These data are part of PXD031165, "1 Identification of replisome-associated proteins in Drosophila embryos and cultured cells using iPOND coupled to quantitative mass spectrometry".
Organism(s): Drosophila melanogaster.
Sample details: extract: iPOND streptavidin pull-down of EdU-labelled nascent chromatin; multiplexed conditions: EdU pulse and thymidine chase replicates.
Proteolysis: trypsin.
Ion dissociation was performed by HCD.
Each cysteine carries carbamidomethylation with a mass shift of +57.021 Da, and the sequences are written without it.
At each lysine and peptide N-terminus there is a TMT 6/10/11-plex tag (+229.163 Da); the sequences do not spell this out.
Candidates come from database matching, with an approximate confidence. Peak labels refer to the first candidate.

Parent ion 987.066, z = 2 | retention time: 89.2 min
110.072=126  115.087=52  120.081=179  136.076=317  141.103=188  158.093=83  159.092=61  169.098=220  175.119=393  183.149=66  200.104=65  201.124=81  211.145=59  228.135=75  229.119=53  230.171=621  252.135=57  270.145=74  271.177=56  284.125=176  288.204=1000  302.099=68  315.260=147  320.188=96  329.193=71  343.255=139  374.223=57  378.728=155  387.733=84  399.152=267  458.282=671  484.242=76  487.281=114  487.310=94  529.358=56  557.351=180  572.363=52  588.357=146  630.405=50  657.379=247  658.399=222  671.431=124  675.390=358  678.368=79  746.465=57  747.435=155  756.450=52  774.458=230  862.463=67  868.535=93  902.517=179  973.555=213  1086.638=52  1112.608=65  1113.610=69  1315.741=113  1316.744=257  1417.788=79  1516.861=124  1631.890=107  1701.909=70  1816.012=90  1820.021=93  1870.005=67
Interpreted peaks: y1 +R 175.119, y2 +I 288.204, y12 1315.741, b1 +I 343.255, b2 +D 458.282, b3 +V 557.351, b4 +T 658.399, b6 +PI 868.535, y1-17 158.093, y2-17 271.177, a1 315.260, a3 529.358, a4 630.405, Imm-F 120.081, intact tag 230.171
Best hit: IDVTPIFQGSVLADIR
Chance of being right: 90%
Modifications: only the fixed ones
Elemental formula: C87[13C]4H150N21[15N]O26
Calculated mass: 1972.1196 Da
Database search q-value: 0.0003
Protein match: Laminin subunit beta-1 (LanB1, P11046)
Species: Drosophila melanogaster
Precursor neutral mass: 1972.117 Da
Order not fixed by the main ion series: P5-I6, F7-D14